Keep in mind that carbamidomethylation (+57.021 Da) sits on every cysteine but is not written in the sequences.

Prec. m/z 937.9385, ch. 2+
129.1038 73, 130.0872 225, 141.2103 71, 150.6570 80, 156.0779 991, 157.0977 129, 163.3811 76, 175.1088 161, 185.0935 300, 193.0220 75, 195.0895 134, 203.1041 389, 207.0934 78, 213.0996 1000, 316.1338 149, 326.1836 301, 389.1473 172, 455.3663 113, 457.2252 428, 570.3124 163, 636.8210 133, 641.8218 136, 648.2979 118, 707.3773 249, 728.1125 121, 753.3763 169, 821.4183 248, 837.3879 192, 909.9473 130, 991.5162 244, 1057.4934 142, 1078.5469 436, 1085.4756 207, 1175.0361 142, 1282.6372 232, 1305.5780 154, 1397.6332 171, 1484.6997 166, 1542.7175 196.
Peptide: TTMGSDGFSGLNHIMIGH
Confidence in the match: 99%
Formula: C79H123N23O26S2; Monoisotopic mass: 1873.8451 Da; Precursor mass error: +9.2 ppm; Protein match: Nucleoprotein (NP, A0A6G9JWQ2); Neutral mass: 1873.862 Da; Peptide ends: one end was not made by the enzyme; Order not fixed by the main ion series: M3-G4, S5-D6, G7-F8, G10-L11
Marked peaks: 156.0779 is y(1) | 175.1088 is a(2) | 185.0935 is b(2)-H2O | 195.0895 is y(2)-H2O | 203.1041 is b(2) | 213.0996 is y(2) | 316.1338 is b(3)-H2O | 326.1836 is y(3) | 457.2252 is y(4) | 570.3124 is y(5) | 641.8218 is y(12)^2 | 707.3773 is y(6) | 821.4183 is y(7) | 991.5162 is y(9) | 1078.5469 is y(10) | 1282.6372 is y(12) | 1305.5780 is b(13) | 1484.6997 is y(14)

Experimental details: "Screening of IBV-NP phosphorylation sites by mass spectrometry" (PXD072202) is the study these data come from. Organisms in this study: Influenza B virus and Influenza B virus (B/Yamanashi/61/2008). The study asks how the cellular phosphatase PPM1G regulates influenza virus nucleoprotein (NP) phosphorylation, polymerization and degradation during viral replication. This dataset is a single in-gel digest run used to map phosphorylation sites on influenza B virus NP. The sample was digested using trypsin. Mass spectrometer: Q Exactive.